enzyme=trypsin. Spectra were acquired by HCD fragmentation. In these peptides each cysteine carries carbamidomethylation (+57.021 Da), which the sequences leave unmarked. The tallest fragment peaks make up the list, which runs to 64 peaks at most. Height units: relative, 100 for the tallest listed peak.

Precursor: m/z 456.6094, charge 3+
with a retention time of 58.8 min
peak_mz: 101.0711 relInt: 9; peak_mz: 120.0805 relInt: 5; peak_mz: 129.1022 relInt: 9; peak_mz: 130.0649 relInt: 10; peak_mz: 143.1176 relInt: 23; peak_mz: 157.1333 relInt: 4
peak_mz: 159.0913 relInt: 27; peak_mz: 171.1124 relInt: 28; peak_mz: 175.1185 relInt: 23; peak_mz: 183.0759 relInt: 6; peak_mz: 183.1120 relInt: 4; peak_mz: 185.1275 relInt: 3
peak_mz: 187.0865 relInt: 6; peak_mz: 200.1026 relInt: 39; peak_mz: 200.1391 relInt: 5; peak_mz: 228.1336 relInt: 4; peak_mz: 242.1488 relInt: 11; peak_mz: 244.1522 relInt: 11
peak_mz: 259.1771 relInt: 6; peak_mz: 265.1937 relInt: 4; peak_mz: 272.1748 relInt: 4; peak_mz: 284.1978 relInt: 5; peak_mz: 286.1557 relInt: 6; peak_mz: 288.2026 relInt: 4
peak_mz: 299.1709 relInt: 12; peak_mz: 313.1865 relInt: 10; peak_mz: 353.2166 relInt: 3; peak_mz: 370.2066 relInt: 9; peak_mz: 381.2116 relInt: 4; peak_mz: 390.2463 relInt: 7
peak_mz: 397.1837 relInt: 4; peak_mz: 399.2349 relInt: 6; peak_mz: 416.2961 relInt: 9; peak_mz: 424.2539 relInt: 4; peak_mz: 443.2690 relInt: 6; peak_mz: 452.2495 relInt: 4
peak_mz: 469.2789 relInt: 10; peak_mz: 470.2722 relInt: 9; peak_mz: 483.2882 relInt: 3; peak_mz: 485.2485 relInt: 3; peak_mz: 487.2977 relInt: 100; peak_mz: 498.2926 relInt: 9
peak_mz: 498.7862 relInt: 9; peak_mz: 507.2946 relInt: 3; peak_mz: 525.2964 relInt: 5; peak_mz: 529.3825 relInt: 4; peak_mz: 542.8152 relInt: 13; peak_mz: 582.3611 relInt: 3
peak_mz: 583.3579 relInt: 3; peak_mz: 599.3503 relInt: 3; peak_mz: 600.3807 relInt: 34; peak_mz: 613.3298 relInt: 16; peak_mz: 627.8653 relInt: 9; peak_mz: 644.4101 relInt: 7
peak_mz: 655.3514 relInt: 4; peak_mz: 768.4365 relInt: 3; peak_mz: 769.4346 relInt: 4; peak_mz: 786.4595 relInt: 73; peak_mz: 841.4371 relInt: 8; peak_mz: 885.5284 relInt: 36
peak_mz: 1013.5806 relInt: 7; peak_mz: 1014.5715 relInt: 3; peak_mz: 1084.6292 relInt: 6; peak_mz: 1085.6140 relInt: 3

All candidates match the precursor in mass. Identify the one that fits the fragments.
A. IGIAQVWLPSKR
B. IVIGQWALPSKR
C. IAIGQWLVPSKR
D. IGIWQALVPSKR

Answer A: IGIAQVWLPSKR.

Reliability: almost certain, 99%
Peaks accounted for:
| m/z | ion |
|---|---|
| 175.12 | y1 |
| 390.25 | y3 |
| 487.30 | y4 |
| 244.15 | y4++ |
| 600.38 | y5 |
| 786.46 | y6 |
| 885.53 | y7 |
| 443.27 | y7++ |
| 1013.58 | y8 |
| 507.29 | y8++ |
| 1084.63 | y9 |
| 542.82 | y9++ |
| 599.35 | y10++ |
| 627.87 | y11++ |
| 171.11 | b2 |
| 284.20 | b3 |
| 483.29 | b5 |
| 582.36 | b6 |
| 768.44 | b7 |
| 469.28 | y4-H2O |
| 470.27 | y4-NH3 |
| 583.36 | y5-NH3 |
| 769.43 | y6-NH3 |
| 498.29 | y8-H2O++ |
| 498.79 | y8-NH3++ |
| 143.12 | a2 |
| 157.13 | internal IA-CO |
| 185.13 | internal IA |
| 200.10 | internal AQ |
| 200.14 | internal QV-CO |
| 228.13 | internal QV |
| 242.15 | internal GIA |
| 286.16 | internal VW |
| 299.17 | internal AQV |
| 313.19 | internal IAQ |
| 370.21 | internal GIAQ |
| 399.23 | internal VWL |
| 485.25 | internal AQVW |
| 101.07 | imm Q |
| 159.09 | imm W |